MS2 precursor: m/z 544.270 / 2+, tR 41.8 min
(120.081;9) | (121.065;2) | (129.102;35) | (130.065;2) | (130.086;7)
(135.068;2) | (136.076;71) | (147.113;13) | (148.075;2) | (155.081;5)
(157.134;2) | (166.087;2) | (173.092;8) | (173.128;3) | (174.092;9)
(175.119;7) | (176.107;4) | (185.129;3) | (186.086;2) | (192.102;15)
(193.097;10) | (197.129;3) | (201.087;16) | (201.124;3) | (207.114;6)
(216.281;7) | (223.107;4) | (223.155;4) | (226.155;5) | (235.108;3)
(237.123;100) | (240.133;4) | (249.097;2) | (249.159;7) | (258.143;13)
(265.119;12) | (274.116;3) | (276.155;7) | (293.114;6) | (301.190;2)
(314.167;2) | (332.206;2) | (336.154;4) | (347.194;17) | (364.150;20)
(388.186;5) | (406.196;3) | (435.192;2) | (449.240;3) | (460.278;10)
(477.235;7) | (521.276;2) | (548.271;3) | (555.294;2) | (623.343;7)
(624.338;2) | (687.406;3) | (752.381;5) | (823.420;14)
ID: TYAEYLAEK
Posterior probability: 99%
Other candidates: none close
Modified residues: none
Calculated monoisotopic mass: 1086.5233 Da
Share of listed intensity explained: 74%
Bonds covered: 7 of 8
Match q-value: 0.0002
Residues whose order the peaks leave open: T1-Y2
What each peak is: 147.11 is y1 | 276.16 is y2 | 347.19 is y3 | 460.28 is y4 | 623.34 is y5 | 752.38 is y6 | 823.42 is y7 | 265.12 is b2 | 336.15 is b3 | 129.10 is y1-H2O | 130.09 is y1-NH3 | 258.14 is y2-H2O | 237.12 is a2 | 157.13 is internal-LA-CO | 173.09 is internal-AE-CO | 185.13 is internal-LA | 201.09 is internal-AE | 207.11 is internal-YA-CO | 235.11 is internal-YA | 293.11 is internal-EY | 364.15 is internal-YAE | 388.19 is internal-EYL-H2O | 406.20 is internal-EYL | 477.24 is internal-AEYL | 136.08 is Y immonium

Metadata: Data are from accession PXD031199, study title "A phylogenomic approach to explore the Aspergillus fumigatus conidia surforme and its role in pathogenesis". Recorded for this sample: material: conidial surface peptides (trypsin shaving); medium: potato dextrose agar. The peptides result from digestion with trypsin. Instrument | Q Exactive HF.